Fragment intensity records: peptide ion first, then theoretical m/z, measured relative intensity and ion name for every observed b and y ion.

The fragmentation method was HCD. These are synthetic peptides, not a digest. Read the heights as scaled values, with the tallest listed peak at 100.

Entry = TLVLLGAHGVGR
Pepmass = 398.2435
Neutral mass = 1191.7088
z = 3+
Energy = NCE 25
# ProductMz	INTENSITY	label
175.119	1	y1+
215.139	55	b2+
232.140	3	y2+
263.148	15	y5++
298.667	5	y6++
314.207	7	b3+
327.178	34	y7++
331.209	2	y3+
383.720	92	y8++
388.230	20	y4+
427.292	1	b4+
431.761	1	b9++
440.262	79	y9++
481.295	2	b10++
489.796	100	y10++
525.289	19	y5+
546.338	5	y11++
596.326	6	y6+
653.348	43	y7+
766.432	30	y8+
879.516	3	y9+
$$$$

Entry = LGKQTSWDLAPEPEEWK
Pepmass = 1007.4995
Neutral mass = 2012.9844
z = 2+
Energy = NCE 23
# ProductMz	INTENSITY	label
147.113	3	y1+
299.208	9	b3+
333.192	19	y2+
427.266	17	b4+
462.235	8	y3+
528.314	12	b5+
615.346	11	b6+
688.330	46	y5+
801.425	15	b7+
817.373	2	y6+
841.407	2	b15++
858.399	2	y14++
914.425	100	y7+
916.452	24	b8+
922.447	17	y15++
934.447	7	b16++
950.957	5	y16++
985.463	53	y8+
1029.536	29	b9+
1098.547	25	y9+
1100.573	62	b10+
1197.626	1	b11+
1213.573	23	y10+
1326.669	21	b12+
1399.653	15	y11+
1486.685	15	y12+
1552.764	5	b14+
1587.733	14	y13+
1681.807	9	b15+
1715.791	7	y14+
1867.886	2	b16+
$$$$

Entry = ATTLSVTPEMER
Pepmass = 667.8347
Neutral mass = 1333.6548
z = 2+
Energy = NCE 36
# ProductMz	INTENSITY	label
173.092	6	b2+
175.119	25	y1+
274.140	4	b3+
304.162	2	y2+
387.224	1	b4+
435.202	14	y3+
474.256	2	b5+
564.245	3	y4+
661.297	57	y5+
762.345	49	y6+
861.413	38	y7+
948.445	100	y8+
1061.530	20	y9+
1162.577	9	y10+
$$$$

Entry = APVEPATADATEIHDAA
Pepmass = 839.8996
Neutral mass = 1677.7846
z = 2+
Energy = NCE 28
# ProductMz	INTENSITY	label
169.097	30	b2+
268.166	33	b3+
397.208	100	b4+
413.178	27	y4+
494.261	5	b5+
526.262	10	y5+
565.298	5	b6+
641.799	35	y13++
655.305	5	y6+
666.346	4	b7+
702.344	11	b14++
706.320	7	y14++
737.383	3	b8+
756.352	7	y7+
759.857	28	b15++
795.376	26	b16++
804.381	19	y16++
827.389	9	y8+
852.410	7	b9+
923.447	1	b10+
942.416	12	y9+
1013.453	11	y10+
1024.495	1	b11+
1114.501	12	y11+
1153.537	5	b12+
1185.538	7	y12+
1266.621	7	b13+
1282.591	98	y13+
1411.634	10	y14+
1510.702	6	y15+
$$$$